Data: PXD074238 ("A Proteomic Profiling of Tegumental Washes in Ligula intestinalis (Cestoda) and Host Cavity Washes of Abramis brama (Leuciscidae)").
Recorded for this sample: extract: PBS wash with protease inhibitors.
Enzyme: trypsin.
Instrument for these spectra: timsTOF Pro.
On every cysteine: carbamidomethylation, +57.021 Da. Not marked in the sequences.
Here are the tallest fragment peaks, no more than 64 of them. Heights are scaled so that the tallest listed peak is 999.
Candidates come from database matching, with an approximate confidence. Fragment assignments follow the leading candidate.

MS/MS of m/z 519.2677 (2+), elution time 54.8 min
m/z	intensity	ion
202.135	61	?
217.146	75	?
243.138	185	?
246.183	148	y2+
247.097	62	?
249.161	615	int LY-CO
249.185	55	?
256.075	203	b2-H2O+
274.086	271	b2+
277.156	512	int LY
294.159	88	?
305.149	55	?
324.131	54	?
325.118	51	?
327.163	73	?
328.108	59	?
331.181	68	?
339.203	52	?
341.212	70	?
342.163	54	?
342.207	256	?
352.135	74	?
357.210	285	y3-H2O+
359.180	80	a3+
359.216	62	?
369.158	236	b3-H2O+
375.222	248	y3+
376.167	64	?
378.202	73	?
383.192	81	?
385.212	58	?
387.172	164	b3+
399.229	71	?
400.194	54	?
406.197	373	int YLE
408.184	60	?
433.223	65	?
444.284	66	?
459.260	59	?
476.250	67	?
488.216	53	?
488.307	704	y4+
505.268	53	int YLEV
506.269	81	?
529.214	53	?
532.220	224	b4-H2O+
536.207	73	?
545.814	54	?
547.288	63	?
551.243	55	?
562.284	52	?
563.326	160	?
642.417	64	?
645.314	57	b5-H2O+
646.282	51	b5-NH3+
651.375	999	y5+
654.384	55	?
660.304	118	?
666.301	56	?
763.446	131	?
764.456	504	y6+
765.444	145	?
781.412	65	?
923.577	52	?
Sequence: (+27.99)-NMLYLEVK
Est. probability: 0.80
Competing matches: none found